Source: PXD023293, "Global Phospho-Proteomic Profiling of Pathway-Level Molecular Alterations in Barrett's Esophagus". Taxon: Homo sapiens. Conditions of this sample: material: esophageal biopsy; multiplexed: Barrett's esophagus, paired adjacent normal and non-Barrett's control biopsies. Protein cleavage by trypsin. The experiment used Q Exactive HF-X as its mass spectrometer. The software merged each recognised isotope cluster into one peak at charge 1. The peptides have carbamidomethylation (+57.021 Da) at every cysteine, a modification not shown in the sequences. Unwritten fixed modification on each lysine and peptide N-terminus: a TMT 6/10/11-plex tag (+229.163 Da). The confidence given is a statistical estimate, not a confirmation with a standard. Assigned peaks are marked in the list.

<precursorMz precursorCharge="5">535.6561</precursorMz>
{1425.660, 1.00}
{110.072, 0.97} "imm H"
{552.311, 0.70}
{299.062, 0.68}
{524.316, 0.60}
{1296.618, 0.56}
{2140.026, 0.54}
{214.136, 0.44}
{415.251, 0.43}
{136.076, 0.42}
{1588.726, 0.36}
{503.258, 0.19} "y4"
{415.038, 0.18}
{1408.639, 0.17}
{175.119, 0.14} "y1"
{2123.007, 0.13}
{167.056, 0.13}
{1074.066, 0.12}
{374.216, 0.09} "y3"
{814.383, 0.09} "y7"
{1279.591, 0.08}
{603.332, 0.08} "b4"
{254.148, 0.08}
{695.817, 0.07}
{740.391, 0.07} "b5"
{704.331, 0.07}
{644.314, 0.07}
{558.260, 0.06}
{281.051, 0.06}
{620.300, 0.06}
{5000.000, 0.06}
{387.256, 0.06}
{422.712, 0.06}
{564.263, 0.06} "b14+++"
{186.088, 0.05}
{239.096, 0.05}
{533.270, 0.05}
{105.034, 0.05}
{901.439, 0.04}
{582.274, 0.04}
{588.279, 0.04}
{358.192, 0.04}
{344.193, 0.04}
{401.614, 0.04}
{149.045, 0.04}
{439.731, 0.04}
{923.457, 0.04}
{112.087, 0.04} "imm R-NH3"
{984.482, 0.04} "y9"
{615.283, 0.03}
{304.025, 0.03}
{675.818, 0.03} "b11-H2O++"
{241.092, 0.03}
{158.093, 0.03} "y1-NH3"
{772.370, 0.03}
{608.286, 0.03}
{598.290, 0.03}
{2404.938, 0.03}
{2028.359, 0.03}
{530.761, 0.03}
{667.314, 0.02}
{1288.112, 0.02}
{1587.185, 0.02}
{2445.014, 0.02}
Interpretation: QSGTHHTESSSHGQAVSSHEQAR
Chance of being right: 0.90
Modified residues: only the fixed ones
Formula: C104[13C]4H169N38[15N]O41
Monoisotopic mass: 2673.2443 Da
Matched intensity: 18%
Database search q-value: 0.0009
Source protein: Filaggrin (FLG, P20930)
Position in protein: 1328-1350
Organism: Homo sapiens
Precursor neutral mass: 2673.244 Da
Residues whose order the peaks leave open: Q1-T4, H6-Q14, A15-V16, S17-H19, Q21-A22